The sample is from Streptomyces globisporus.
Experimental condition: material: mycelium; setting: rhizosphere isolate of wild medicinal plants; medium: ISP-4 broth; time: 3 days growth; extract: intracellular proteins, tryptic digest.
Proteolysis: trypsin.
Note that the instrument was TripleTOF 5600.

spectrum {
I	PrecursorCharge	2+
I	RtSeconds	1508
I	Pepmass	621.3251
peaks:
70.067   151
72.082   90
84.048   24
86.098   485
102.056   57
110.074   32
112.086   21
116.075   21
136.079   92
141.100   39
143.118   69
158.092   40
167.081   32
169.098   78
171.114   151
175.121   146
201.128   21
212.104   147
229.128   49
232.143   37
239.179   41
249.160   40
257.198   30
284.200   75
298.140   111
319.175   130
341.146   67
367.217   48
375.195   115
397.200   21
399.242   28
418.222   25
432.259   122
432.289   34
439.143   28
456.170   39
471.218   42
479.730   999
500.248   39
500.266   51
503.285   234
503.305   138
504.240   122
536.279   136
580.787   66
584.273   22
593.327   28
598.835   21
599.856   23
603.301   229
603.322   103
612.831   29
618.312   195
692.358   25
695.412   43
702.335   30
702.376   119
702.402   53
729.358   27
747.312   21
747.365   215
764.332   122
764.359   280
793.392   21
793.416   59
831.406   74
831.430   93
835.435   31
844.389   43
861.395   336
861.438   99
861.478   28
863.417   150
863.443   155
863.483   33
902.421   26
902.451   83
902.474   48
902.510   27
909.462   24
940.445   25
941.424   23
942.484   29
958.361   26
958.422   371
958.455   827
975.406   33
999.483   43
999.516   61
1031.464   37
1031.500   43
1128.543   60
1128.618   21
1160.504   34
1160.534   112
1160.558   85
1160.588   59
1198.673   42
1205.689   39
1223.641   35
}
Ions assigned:
mz,ion
175.121,y1
232.143,y2
319.175,y3
432.259,y4
503.285,y5
618.312,y6
747.365,y7
861.395,y8
958.455,y9
479.730,y9(2+)
536.279,y10(2+)
1128.543,y11
171.114,b2
284.200,b3
158.092,y1-17
729.358,y7-18
844.389,y8-17
940.445,y9-18
941.424,y9-17
471.218,y9-17(2+)
143.118,a2
212.104,internal PN
341.146,internal PNE
70.067,imm(P)
86.098,imm(L/I)
102.056,imm(E)
112.086,imm(R-17)
Best match: LGLPNEDALSGR - very high, 99%
Chemical formula: C52H88N16O19
Precursor mass error: -4.4 ppm
Bonds covered: 11 of 11
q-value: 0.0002
From protein: Thioredoxin reductase (trxB, A0A2U8NP96)
Position in protein: 120-131
Species: Streptomyces globisporus
Neutral mass: 1240.636 Da
Residues whose order the peaks leave open: none